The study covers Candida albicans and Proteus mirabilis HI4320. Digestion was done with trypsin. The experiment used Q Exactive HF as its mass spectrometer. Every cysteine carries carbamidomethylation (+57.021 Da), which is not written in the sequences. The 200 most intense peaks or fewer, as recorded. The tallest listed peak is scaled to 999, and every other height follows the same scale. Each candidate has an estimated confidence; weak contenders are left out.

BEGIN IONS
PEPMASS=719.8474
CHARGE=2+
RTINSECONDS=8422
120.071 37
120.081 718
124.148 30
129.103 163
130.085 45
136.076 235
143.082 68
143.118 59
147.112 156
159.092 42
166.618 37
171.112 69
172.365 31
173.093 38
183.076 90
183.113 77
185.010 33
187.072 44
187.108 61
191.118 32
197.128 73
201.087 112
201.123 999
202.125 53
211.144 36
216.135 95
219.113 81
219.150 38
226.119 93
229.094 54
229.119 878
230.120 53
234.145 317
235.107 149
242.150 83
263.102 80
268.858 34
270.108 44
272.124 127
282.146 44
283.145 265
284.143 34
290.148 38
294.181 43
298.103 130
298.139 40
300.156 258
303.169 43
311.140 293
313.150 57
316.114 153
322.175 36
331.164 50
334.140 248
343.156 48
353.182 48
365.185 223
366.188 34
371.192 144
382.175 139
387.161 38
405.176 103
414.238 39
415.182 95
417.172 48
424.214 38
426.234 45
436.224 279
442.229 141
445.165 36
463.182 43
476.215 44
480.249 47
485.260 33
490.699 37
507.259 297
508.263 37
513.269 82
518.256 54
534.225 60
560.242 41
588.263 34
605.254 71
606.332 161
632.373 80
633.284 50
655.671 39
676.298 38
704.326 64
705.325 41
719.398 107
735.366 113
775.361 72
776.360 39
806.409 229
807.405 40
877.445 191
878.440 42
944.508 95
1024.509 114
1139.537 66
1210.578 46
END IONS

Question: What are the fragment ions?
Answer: immonium F = 120.081, y1-H2O = 129.103, y1-NH3 = 130.085, internal AA = 143.082, internal VA-CO = 143.118, y1 = 147.112, internal VA = 171.112, internal EA-CO = 173.093, internal EA-H2O = 183.076, internal AD = 187.072, internal FA-CO = 191.118, internal EA = 201.087, a2 = 201.123, a2 isotope = 202.125, y2-H2O = 216.135, internal FA = 219.113, b2 = 229.119, b2 isotope = 230.120, y2 = 234.145, internal DF-CO = 235.107, internal VAA = 242.150, internal DF = 263.102, internal AAE = 272.124, b3-H2O = 282.146, internal FAA = 290.148, internal EAD-H2O = 298.103, b3 = 300.156, internal EAD = 316.114, internal ADF = 334.140, y3 = 365.185, y3 isotope = 366.188, internal AAEV = 371.192, internal ADFA = 405.176, b4 = 415.182, y4 = 436.224, internal EADF = 463.182, y5 = 507.259, y5 isotope = 508.263, y6 = 606.332, b6 = 633.284, b7 = 704.326, b7 isotope = 705.325, y7 = 735.366, y8 = 806.409, y8 isotope = 807.405, y9 = 877.445, y10 = 1024.509, y11 = 1139.537, y12 = 1210.578

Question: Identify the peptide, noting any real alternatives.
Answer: VEADFAAEVAAMSK, probability 99%